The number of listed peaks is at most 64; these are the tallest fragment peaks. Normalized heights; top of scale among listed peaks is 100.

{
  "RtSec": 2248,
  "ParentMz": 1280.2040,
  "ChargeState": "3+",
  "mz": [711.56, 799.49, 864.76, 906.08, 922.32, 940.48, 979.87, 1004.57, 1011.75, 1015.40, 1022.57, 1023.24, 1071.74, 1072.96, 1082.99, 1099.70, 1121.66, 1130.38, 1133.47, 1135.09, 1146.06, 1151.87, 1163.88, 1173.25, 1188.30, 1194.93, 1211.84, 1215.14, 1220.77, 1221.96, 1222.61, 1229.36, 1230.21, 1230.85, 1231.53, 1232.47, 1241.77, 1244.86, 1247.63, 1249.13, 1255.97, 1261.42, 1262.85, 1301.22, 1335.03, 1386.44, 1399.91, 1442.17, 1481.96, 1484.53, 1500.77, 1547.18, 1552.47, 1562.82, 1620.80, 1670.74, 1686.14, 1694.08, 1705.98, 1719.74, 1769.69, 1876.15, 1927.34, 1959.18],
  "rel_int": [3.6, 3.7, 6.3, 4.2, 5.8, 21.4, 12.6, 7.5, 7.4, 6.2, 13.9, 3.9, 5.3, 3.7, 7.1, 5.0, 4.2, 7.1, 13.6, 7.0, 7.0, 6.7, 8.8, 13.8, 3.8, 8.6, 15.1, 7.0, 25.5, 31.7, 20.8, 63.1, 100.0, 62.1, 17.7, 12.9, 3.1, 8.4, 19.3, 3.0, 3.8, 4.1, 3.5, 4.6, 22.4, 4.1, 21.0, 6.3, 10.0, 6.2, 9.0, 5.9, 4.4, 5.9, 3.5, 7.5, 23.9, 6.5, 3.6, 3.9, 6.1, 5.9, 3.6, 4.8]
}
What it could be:
1. [-17.0265]-QADVADQQTTELPAENGETENQSPASEEEKEAKS[+79.9663]D 65%
2. [-17.0265]-QADVADQQTTELPAENGETENQS[+79.9663]PASEEEKEAKSD 30%
3. [-17.0265]-QADVADQQTTELPAENGETENQSPAS[+79.9663]EEEKEAKSD 5%
The doubt is over which residue is modified.
Observed mass: 3837.590 Da
Annotated peaks, assuming the first: 1230.21 y22++, 1220.77 b23++, 1686.14 y30++, 1335.03 y24++, 940.48 b9, 1399.91 y25++, 1247.63 parent-H3PO4+++, 1231.53 y10, 1211.84 b23-H2O++, 1133.47 y10-H3PO4, 1232.47 y10 isotope, 979.87 y17++, 1500.77 y27++, 1194.93 y21++, 1015.40 y8, 1562.82 b15-H2O, 1705.98 b32++

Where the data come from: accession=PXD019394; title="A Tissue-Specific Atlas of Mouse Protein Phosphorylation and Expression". This one is from Mus musculus. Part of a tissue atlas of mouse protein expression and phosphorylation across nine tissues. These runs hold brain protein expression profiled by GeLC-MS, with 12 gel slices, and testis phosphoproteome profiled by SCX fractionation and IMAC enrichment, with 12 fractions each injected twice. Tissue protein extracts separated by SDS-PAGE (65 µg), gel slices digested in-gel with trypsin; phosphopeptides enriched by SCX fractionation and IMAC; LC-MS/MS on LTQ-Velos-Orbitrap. Proteolytic enzyme: trypsin. Which fragmentation method? CID. Expect fragment mass errors of up to 0.5 m/z.